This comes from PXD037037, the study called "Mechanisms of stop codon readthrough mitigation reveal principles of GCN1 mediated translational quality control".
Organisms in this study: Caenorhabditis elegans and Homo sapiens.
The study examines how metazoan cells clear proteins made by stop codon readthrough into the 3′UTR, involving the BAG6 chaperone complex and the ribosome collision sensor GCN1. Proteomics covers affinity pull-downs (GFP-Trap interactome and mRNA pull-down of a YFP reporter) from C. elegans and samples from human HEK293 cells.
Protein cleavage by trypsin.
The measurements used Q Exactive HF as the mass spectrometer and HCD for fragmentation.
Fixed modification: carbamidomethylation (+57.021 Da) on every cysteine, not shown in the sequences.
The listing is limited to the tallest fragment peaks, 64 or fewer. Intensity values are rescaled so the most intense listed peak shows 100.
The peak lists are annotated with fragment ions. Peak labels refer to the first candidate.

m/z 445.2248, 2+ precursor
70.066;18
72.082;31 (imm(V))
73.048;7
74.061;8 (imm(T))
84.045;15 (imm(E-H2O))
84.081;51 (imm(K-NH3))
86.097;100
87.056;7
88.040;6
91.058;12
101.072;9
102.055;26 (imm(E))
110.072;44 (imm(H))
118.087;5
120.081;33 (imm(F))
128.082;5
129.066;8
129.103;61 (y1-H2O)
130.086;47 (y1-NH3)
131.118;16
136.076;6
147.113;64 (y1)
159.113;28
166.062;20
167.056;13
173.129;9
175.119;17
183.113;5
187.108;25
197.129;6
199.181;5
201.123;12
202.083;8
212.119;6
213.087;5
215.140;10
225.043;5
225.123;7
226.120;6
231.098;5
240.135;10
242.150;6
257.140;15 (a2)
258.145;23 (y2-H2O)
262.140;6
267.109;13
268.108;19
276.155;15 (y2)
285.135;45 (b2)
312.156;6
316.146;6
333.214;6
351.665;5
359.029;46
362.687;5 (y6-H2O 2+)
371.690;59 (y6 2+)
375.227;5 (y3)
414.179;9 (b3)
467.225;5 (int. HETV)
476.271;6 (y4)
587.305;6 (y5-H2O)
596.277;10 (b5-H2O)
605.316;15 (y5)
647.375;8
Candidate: FHETVEK (confident)
PTMs: none
Molecular formula: C40H60N10O13
Mass error: +1.0 ppm
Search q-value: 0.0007
Protein: Pescadillo homolog (lpd-7, Q95Y89)
Organism: Caenorhabditis elegans
Neutral mass: 888.435 Da
Stretches of unproven order: none